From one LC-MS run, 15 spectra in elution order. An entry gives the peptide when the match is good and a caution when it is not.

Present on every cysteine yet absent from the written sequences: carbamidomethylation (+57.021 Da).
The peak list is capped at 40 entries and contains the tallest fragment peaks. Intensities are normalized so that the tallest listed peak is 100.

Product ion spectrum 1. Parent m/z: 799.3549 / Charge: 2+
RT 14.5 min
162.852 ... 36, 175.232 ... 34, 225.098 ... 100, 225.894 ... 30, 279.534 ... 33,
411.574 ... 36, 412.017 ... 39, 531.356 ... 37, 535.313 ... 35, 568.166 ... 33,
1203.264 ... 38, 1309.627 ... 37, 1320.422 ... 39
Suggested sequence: SHPNTSPSGASHGSM[Oxidation]K, 60%
Peak identities: b2+ = 225.098

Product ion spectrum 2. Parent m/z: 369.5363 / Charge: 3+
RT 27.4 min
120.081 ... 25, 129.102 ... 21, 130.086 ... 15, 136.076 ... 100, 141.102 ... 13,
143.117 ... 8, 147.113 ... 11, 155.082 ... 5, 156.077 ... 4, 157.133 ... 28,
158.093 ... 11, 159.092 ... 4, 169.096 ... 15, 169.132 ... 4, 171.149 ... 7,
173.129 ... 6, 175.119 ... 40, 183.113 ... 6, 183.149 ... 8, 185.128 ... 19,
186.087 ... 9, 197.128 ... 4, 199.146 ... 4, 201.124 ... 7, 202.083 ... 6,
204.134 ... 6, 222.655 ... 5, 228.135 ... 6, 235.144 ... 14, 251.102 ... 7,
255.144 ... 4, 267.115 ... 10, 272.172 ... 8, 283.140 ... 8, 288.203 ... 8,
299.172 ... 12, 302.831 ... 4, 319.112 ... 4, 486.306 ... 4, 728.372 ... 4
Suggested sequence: unidentified

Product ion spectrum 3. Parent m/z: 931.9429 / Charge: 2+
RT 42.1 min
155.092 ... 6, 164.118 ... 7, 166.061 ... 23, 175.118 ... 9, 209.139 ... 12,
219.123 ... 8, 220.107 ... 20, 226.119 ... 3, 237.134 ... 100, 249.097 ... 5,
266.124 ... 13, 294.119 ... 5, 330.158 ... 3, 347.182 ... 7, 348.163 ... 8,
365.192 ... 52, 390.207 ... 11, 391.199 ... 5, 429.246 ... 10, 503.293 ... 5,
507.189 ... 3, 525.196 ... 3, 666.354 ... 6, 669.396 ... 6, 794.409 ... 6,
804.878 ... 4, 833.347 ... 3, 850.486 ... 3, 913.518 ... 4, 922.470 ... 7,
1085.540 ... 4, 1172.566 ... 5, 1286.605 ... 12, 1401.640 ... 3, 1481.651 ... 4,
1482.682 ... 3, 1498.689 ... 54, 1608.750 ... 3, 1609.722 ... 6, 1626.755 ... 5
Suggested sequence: VHQPDNSYQQYISQR, 99%
Elemental formula: C80H119N25O27 | Protein match: Exported protein (PMI2504, B4EWX2) | Residues whose order the peaks leave open: V1-H2, S13-Q14
Peak identities: y1+ = 175.118; a2+ = 209.139; b2-H2O+ = 219.123; int QP = 226.119; b2+ = 237.134; int HQ = 266.124; b3-H2O+ = 347.182; b3-NH3+ = 348.163; b3+ = 365.192; y3+ = 390.207; y4+ = 503.293; y5+ = 666.354; y6+ = 794.409; y13-H2O++ = 804.878; y7+ = 922.470; y8+ = 1085.540; y9+ = 1172.566; y10+ = 1286.605; y11+ = 1401.640; y12-NH3+ = 1481.651; y12+ = 1498.689; y13-H2O+ = 1608.750; y13-NH3+ = 1609.722; y13+ = 1626.755

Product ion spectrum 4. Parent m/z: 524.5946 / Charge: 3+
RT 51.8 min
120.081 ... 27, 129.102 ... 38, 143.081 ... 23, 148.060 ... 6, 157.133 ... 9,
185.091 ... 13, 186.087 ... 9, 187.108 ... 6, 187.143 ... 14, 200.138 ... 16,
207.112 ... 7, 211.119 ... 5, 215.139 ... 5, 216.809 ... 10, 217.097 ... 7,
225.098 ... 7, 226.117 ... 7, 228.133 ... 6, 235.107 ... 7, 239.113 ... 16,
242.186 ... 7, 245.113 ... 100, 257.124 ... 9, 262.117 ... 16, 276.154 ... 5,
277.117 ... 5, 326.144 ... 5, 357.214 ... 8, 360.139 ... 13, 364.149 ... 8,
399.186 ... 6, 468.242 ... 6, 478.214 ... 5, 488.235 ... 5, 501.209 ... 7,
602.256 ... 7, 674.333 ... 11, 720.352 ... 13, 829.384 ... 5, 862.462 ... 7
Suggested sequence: AANITHSFEIKDPE, 90%
Elemental formula: C69H106N18O24 | Protein match: OsmC-like protein (PMI2819, B4EZ59) | Residues whose order the peaks leave open: I4-I10
Peak identities: imm(F) = 120.081; b2+ = 143.081; y1+ = 148.060; int AN = 186.087; int IT-CO = 187.143; int NI-CO = 200.138; int SF-CO = 207.112; int IT = 215.139; int SF-H2O = 217.097; int HS = 225.098; int NI = 228.133; int SF = 235.107; b3-H2O+ = 239.113; int IK = 242.186; y2+ = 245.113; b3+ = 257.124; int FE = 277.117; int THS = 326.144; int IKD = 357.214; y3+ = 360.139; int SFE = 364.149; y4+ = 488.235; int HSFE = 501.209

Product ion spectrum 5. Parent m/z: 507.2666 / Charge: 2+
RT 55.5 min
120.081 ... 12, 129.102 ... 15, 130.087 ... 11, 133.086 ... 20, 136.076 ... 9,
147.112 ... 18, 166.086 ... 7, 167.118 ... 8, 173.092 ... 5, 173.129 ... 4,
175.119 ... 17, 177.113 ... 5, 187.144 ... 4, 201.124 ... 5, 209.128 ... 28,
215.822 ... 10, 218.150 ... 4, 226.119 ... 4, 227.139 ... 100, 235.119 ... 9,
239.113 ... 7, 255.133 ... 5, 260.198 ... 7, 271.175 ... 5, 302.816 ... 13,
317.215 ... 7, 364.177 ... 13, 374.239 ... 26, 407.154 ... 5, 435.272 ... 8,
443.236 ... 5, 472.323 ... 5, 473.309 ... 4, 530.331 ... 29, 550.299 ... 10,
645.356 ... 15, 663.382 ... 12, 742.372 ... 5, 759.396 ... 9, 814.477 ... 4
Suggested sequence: no peptide assigned

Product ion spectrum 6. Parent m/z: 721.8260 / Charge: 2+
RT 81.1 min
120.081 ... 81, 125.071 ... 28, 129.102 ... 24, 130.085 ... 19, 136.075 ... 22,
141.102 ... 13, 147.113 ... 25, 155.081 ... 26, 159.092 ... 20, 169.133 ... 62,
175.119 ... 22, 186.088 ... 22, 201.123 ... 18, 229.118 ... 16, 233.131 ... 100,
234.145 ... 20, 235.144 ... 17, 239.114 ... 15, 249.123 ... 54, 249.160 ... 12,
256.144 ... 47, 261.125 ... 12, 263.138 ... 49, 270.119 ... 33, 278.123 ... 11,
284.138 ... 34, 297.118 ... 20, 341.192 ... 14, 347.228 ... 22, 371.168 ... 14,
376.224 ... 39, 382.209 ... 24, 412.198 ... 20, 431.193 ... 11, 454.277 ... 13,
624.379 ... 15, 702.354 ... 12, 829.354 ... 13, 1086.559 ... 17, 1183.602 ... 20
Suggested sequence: unidentified

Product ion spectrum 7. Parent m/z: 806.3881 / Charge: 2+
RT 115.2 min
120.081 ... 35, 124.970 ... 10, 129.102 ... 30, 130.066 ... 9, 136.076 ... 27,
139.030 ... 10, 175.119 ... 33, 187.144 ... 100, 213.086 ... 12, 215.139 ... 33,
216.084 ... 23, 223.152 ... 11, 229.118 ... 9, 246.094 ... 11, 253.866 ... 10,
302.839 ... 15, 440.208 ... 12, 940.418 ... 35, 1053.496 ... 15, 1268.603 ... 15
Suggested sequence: TLENTLYNEMVER, 90%
Elemental formula: C68H110N18O25S | Protein match: Protease II (Oligopeptidase B) (ptrB, B4EY63) | Residues whose order the peaks leave open: T1-L2, N4-T5, Y7-E12
Peak identities: imm(Y) = 136.076; y1+ = 175.119; a2+ = 187.144; b2+ = 215.139; int VE = 229.118; b4-H2O+ = 440.208; y7+ = 940.418; y8+ = 1053.496; y10+ = 1268.603

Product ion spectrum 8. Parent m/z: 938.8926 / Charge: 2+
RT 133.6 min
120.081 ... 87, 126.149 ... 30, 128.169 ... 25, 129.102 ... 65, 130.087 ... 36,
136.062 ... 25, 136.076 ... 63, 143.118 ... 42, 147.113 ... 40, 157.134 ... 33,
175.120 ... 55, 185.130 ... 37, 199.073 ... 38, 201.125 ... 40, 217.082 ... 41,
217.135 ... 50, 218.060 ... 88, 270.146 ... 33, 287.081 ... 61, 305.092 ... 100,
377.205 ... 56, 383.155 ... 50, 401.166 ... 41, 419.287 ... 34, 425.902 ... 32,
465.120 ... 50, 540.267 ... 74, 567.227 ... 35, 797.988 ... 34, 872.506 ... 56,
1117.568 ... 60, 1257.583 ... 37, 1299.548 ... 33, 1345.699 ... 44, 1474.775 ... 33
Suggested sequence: CGSCIIEDLCEYTEK, 90%
Elemental formula: C76H121N19O30S3 | Protein match: Endonuclease III (nth, B4EW01) | Residues whose order the peaks leave open: C1-G2, I5-E11, T13-E14
Peak identities: y1-H2O+ = 129.102; y1-NH3+ = 130.087; imm(Y) = 136.076; y1+ = 147.113; b2+ = 218.060; b3-H2O+ = 287.081; b3+ = 305.092; y3+ = 377.205; b4+ = 465.120; y4+ = 540.267

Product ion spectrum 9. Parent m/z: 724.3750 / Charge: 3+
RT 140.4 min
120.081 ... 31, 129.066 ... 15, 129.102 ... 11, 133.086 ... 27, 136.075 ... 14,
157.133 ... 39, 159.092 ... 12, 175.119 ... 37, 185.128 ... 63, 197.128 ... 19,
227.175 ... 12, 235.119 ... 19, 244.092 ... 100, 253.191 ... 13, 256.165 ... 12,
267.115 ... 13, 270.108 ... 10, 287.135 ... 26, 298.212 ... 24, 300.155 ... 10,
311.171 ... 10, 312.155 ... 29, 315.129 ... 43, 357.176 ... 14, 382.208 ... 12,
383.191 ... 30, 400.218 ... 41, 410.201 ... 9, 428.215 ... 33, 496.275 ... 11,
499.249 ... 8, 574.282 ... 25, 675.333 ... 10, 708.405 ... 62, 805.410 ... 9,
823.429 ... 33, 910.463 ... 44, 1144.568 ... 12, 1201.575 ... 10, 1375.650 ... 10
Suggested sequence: no confident match

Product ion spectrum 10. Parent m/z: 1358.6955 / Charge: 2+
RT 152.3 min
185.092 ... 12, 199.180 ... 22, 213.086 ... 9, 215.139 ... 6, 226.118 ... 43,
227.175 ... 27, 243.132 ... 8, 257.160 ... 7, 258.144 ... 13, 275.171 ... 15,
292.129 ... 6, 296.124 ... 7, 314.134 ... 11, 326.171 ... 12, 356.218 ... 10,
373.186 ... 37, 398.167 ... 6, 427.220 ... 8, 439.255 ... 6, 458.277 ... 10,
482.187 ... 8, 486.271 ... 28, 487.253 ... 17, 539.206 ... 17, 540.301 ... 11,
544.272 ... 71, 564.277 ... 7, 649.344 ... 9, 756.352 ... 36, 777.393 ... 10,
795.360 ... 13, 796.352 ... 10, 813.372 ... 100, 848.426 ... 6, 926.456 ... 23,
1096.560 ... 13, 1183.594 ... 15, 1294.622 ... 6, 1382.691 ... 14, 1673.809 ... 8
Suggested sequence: LLETTPQFLYQAQSGLIGPDGPDQK, 99%
Elemental formula: C122H190N30O40 | Residues whose order the peaks leave open: T4-L9, Y10-Q11, A12-Q13, G15-L16, P19-D20, P22-D23, Q24-K25
Peak identities: int PD-CO = 185.092; a2+ = 199.180; int PD = 213.086; int LE-CO = 215.139; int PQ = 226.118; b2+ = 227.175; int LE = 243.132; y2-H2O+ = 257.160; y2-NH3+ = 258.144; y2+ = 275.171; int YQ = 292.129; b3+ = 356.218; int PQF = 373.186; int GPDQ = 398.167; b4-H2O+ = 439.255; int PDGPD = 482.187; int PQFL = 486.271; y4+ = 487.253; b5-H2O+ = 540.301; y5+ = 544.272; y7+ = 756.352; int PQFLYQ = 777.393; y8-H2O+ = 795.360; y8-NH3+ = 796.352; y8+ = 813.372; y9+ = 926.456; y11+ = 1096.560; y12+ = 1183.594; y13-NH3+ = 1294.622; y14+ = 1382.691; y16+ = 1673.809

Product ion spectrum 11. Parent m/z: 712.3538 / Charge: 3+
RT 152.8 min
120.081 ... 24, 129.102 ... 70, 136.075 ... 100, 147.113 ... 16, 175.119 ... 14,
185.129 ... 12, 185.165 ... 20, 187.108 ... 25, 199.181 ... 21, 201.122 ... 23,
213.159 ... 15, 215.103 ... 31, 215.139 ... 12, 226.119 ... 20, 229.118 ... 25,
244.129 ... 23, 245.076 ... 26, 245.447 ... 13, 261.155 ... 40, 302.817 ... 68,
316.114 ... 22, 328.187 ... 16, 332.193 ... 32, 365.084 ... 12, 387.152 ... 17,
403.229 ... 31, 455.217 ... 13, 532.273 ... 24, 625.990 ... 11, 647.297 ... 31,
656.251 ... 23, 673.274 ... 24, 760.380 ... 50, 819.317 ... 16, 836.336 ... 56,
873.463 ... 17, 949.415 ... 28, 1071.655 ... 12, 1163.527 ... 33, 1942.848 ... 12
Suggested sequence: KDEEGNYLVDVILDEAANK, 99%
Elemental formula: C92H147N23O35 | Protein match: 6-phosphogluconate dehydrogenase, decarboxylating (gnd, B4ESZ4) | Residues whose order the peaks leave open: K1-D2, E3-N6, V9-D10
Peak identities: y1-H2O+ = 129.102; imm(Y) = 136.075; y1+ = 147.113; int LV-CO = 185.165; int VD-CO = 187.108; int LD-CO = 201.122; int LV = 213.159; int VD = 215.103; b2-H2O+ = 226.119; int LD = 229.118; b2+ = 244.129; int DE = 245.076; y2+ = 261.155; int EEG = 316.114; int LVD = 328.187; y3+ = 332.193; int DEAA = 387.152; y4+ = 403.229; y5+ = 532.273; y6+ = 647.297; b6-NH3+ = 656.251; b6+ = 673.274; y7+ = 760.380; b7-NH3+ = 819.317; b7+ = 836.336; y8+ = 873.463; b8+ = 949.415; b10+ = 1163.527

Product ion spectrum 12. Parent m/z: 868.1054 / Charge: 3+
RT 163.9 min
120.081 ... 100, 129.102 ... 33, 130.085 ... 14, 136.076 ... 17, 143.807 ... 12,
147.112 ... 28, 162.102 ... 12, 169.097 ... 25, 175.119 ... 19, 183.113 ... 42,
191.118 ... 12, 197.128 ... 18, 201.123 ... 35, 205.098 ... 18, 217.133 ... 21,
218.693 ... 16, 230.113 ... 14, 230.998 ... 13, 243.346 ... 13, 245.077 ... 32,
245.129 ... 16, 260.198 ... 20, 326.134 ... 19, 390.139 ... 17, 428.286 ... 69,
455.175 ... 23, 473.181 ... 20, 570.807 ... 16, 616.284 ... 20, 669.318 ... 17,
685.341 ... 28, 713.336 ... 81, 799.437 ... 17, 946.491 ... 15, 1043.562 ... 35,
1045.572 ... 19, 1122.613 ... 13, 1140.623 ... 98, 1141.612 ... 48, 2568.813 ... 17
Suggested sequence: EVDELTQCVFGAIPPFSFHPALK, 90%
Elemental formula: C121H180N28O34S | Protein match: YbaK/aminoacyl-tRNA synthetase-associated domain-containing protein (PMI0656, B4ESZ5) | Residues whose order the peaks leave open: E1-E4, L5-I13, S17-H19, P20-A21
Peak identities: imm(F) = 120.081; y1-H2O+ = 129.102; y1-NH3+ = 130.085; y1+ = 147.112; int PA = 169.097; a2+ = 201.123; int FG = 205.098; int PF-CO = 217.133; int TQ = 230.113; int DE = 245.077; int PF = 245.129; y2+ = 260.198; b3-H2O+ = 326.134; int TQC = 390.139; y4+ = 428.286; b4-H2O+ = 455.175; b4+ = 473.181; y10++ = 570.807; int PFSFH = 616.284; b6-H2O+ = 669.318; int PPFSFH = 713.336; y7+ = 799.437; y8+ = 946.491; y9+ = 1043.562; y10-H2O+ = 1122.613; y10+ = 1140.623

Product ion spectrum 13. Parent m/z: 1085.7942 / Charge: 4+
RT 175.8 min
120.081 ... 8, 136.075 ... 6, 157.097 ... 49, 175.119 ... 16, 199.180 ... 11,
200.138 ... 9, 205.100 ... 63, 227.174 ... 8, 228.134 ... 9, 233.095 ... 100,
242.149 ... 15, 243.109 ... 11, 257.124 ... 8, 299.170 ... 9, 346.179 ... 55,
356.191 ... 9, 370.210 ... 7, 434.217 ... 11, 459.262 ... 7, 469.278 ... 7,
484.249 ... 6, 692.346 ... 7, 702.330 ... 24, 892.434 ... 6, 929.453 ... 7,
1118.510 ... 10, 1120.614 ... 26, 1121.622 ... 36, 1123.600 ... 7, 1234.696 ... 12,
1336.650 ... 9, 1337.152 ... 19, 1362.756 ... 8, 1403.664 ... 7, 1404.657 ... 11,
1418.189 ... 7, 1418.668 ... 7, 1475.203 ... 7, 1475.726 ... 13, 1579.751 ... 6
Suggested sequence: TMLLQNIAANIAHNYPDCVLMVLLIDERPEEVTEMQR, 90%
Elemental formula: C187H307N51O59S4 | Protein match: Transcription termination factor Rho (rho, B4F1V5) | Residues whose order the peaks leave open: T1-M2, Q5-H13, P16-D26, E27-R28, P29-E34, M35-Q36
Peak identities: imm(Y) = 136.075; y1+ = 175.119; int LL-CO = 199.180; int NI-CO = 200.138; a2+ = 205.100; int LL = 227.174; int NI = 228.134; b2+ = 233.095; int LQ = 242.149; int QN = 243.109; int AAN = 257.124; int NIA = 299.170; b3+ = 346.179; int LQN = 356.191; int NIAA = 370.210; y3+ = 434.217; b4+ = 459.262; int LLQN = 469.278; y11++ = 702.330; y9+ = 1118.510; y22++ = 1336.650; y22++ M+1 = 1337.152; y11+ = 1403.664; y11+ M+1 = 1404.657; y23++ = 1418.189; y24++ = 1475.203

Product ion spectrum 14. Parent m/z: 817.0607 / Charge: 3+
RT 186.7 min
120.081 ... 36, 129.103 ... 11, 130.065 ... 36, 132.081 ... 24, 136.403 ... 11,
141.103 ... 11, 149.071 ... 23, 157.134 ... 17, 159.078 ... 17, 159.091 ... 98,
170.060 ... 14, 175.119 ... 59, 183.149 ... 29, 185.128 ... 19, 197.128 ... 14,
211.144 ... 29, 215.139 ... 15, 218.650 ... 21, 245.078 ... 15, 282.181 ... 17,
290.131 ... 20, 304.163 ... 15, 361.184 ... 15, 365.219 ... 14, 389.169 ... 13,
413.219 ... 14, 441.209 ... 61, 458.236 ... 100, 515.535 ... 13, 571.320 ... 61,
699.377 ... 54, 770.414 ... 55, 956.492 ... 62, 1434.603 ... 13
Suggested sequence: WMAPIMSFTADEIWAQLPGER, 90%
Elemental formula: C112H165N27O31S2 | Protein match: Isoleucine--tRNA ligase (ileS, B4F2T5) | Residues whose order the peaks leave open: W1-A3, P4-I13
Peak identities: imm(F) = 120.081; imm(W) = 159.091; y1+ = 175.119; int PI-CO = 183.149; int PI = 211.144; int DE = 245.078; int API = 282.181; a2+ = 290.131; y2+ = 304.163; y3+ = 361.184; b3+ = 389.169; int MAPI = 413.219; y4-NH3+ = 441.209; y4+ = 458.236; y5+ = 571.320; y6+ = 699.377; y7+ = 770.414; y8+ = 956.492

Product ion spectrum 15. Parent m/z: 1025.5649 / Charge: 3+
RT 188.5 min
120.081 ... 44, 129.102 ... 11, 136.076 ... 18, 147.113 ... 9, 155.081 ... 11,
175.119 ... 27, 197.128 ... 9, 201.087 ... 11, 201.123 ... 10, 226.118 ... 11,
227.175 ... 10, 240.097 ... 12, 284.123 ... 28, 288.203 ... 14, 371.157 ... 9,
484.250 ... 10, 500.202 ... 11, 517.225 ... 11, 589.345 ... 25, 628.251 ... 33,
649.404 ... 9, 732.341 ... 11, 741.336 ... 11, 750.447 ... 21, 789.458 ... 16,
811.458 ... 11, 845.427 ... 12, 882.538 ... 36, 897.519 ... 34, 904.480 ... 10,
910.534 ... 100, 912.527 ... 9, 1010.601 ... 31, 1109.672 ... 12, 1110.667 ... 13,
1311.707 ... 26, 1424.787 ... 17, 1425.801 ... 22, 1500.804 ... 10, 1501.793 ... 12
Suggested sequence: ETLRPTLVPGESEQILSDVLFTTFILR, 90%
Elemental formula: C140H228N34O43 | Protein match: Flagellar protein FliL (fliL, B4EYM1) | Residues whose order the peaks leave open: E1-L7, P9-I15, S17-D18, T23-I25
Peak identities: imm(F) = 120.081; int PG = 155.081; y1+ = 175.119; int VP = 197.128; int LS = 201.123; int IL = 227.175; int PGE = 284.123; y2+ = 288.203; int PGES = 371.157; y5+ = 649.404; y6+ = 750.447; b7+ = 811.458; a8+ = 882.538; y7+ = 897.519; b8+ = 910.534; y8+ = 1010.601; y9+ = 1109.672; y9+ M+1 = 1110.667; y11+ = 1311.707; y12+ = 1424.787; y12+ M+1 = 1425.801
Likely also present: GHHTDIAIIMGLAGNAPATVDIDSIPGFIR, 3+, precursor 1024.87. Ions: y5+ = 589.345; b7+ = 732.341; y7+ = 789.458; b8+ = 845.427; y14+ = 1500.804

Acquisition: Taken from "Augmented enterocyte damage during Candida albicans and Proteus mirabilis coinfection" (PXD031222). The study's record names Candida albicans and Proteus mirabilis HI4320. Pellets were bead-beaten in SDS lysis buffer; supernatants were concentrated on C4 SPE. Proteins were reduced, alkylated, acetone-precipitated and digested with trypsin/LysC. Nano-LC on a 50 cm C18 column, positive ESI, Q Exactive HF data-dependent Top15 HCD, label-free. Recorded for this sample: strain: HI4320; medium: KBM cell culture medium; treatment: none (unconditioned medium); time: 5 h. Protease: trypsin. Spectra from Q Exactive HF.